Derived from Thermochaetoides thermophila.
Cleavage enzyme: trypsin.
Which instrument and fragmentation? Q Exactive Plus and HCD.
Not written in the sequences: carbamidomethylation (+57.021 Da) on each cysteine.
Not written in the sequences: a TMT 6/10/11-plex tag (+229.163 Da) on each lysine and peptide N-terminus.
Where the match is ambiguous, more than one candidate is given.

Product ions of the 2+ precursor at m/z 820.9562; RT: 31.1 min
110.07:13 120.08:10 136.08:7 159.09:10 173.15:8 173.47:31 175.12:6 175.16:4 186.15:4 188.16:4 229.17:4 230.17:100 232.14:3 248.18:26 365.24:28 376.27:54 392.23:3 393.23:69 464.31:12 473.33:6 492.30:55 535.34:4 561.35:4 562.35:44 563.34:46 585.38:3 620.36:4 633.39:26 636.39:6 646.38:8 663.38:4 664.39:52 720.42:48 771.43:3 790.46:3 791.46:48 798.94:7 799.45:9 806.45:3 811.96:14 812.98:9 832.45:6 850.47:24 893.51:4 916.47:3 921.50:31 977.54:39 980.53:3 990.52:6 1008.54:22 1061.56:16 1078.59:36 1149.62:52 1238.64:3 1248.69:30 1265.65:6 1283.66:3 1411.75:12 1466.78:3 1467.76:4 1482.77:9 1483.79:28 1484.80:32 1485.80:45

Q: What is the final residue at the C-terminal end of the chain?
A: Lysine (K)

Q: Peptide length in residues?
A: Residue count: 10.

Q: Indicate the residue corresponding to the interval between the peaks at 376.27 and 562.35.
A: The gap is 186.08, which matches tryptophan (W), residue mass 186.08.

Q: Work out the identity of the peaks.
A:
376.27 y(1) +K
562.35 y(2) +W
633.39 y(3) +A
720.42 y(4) +S
791.46 y(5) +A
977.54 y(6) +W
1078.59 y(7) +T
1149.62 y(8) +A
1248.69 y(9) +V
393.23 b(1) +Y
492.30 b(2) +V
563.34 b(3) +A
664.39 b(4) +T
850.47 b(5) +W
921.50 b(6) +A
1008.54 b(7) +S
1265.65 b(9) +AW
646.38 b(4)-H2O
832.45 b(5)-H2O
990.52 b(7)-H2O
1061.56 b(8)-H2O
365.24 a(1)
464.31 a(2)
535.34 a(3)
636.39 a(4)
893.51 a(6)
980.53 a(7)
811.96 parent-H2O 2+
136.08 immonium Y
159.09 immonium W
230.17 cleaved tag

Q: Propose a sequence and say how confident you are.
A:
#1 YVATWASAWK, very likely

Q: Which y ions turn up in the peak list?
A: y1, y2, y3, y4, y5, y6, y7, y8 and y9.

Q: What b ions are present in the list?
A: b1, b2, b3, b4, b5, b6, b7 and b9.

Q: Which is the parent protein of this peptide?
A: Eukaryotic translation initiation factor 3 subunit B (PRT1, G0RXS6, Chaetomium thermophilum), residues 593 to 602.